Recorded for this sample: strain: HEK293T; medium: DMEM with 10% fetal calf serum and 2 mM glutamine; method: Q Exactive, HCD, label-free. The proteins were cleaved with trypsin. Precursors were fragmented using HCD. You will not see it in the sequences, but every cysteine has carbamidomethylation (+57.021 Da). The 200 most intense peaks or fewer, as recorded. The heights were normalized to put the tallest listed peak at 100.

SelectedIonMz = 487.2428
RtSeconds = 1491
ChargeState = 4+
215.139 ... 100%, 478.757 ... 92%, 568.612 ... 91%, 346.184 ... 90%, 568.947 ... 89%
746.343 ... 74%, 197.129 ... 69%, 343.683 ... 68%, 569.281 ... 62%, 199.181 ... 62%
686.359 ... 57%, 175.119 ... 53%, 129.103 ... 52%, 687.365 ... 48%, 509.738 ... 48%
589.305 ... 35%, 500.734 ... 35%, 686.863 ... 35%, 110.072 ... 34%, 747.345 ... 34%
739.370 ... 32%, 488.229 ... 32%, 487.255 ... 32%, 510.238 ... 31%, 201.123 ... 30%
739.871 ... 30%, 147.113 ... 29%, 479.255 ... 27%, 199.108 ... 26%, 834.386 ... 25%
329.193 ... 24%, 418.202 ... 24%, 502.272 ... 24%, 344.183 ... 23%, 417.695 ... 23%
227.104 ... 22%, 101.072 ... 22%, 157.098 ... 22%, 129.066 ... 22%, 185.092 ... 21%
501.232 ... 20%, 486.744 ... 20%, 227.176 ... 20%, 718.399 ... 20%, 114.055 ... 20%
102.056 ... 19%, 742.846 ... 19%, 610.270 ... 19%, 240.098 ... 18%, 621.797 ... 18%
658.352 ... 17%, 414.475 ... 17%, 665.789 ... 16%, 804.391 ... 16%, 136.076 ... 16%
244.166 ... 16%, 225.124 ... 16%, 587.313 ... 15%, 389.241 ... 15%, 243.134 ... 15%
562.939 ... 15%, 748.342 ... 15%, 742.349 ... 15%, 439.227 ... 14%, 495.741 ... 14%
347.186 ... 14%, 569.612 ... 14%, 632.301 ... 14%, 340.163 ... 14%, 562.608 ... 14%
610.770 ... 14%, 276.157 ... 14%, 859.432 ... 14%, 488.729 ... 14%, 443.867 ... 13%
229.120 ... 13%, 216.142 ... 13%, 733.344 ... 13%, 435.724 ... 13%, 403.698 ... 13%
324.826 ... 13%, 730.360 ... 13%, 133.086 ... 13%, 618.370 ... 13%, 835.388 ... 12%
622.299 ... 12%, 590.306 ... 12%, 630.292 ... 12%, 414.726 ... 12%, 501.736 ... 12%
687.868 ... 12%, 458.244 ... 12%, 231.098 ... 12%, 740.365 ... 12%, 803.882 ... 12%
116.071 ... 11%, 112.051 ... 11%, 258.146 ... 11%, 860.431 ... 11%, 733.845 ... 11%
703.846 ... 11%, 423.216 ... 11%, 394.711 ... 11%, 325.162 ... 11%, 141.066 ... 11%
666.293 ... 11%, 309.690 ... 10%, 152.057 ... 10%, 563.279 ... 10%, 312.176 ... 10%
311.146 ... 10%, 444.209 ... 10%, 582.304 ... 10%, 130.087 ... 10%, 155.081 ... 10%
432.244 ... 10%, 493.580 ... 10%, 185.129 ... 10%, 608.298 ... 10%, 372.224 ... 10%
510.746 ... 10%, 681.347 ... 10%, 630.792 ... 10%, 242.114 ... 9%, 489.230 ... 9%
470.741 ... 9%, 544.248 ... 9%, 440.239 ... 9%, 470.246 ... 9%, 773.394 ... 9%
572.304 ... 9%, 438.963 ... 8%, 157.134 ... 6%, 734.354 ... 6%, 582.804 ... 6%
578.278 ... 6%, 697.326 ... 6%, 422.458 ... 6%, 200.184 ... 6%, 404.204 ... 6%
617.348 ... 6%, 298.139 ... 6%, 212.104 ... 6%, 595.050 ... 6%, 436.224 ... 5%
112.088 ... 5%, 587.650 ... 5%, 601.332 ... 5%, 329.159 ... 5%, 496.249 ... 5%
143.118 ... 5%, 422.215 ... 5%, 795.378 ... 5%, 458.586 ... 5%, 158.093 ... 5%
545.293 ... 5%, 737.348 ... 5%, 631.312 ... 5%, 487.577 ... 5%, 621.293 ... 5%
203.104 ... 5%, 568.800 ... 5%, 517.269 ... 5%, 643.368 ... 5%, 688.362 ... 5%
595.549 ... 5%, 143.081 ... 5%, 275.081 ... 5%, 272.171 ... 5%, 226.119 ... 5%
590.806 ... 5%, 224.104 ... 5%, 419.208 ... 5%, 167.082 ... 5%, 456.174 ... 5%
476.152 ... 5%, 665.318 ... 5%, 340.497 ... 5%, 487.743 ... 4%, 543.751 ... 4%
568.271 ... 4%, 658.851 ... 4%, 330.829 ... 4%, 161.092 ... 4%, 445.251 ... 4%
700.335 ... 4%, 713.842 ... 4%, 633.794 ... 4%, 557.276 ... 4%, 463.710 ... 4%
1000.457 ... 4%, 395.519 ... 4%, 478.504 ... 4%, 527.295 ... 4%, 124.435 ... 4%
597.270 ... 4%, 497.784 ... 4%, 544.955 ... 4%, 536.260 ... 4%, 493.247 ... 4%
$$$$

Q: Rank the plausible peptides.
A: ELPEAQDRHPSPSGVGNR, probability 99%

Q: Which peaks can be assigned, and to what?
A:
101.072: Imm-Q
102.056: a1
110.072: Imm-H
112.088: Imm-R-NH3
158.093: y1-NH3
175.119: y1
215.139: a2
216.142: a2 M+1
224.104: int(PSG-H2O)
225.124: b2-H2O
242.114: int(PSG)
243.134: b2
298.139: int(PEA)
329.159: y3-NH3
343.683: y7++
344.183: y7++ M+1
346.184: y3
347.186: y3 M+1
435.724: y9++
436.224: y9++ M+1
445.251: y4
493.247: y14+++
495.741: y10-NH3++
502.272: y5
536.260: y15+++
568.612: y16+++
568.947: y16+++ M+1
569.281: y16+++ M+2
569.612: y16+++ M+3
578.278: b10-H2O++
582.304: y11++
582.804: y11++ M+1
589.305: y6
590.306: y6 M+1
621.797: b11-H2O++
622.299: b11-H2O++ M+1
631.312: y12-NH3++
686.359: y7
687.365: y7 M+1
688.362: y7 M+2
697.326: int(PEAQDR)
703.846: y13++
713.842: b13-H2O++
730.360: y14-H2O++
739.370: y14++
739.871: y14++ M+1
742.349: b14-H2O++
742.846: b14-NH3++
773.394: y8
795.378: y15-NH3++
803.882: y15++
804.391: y15++ M+1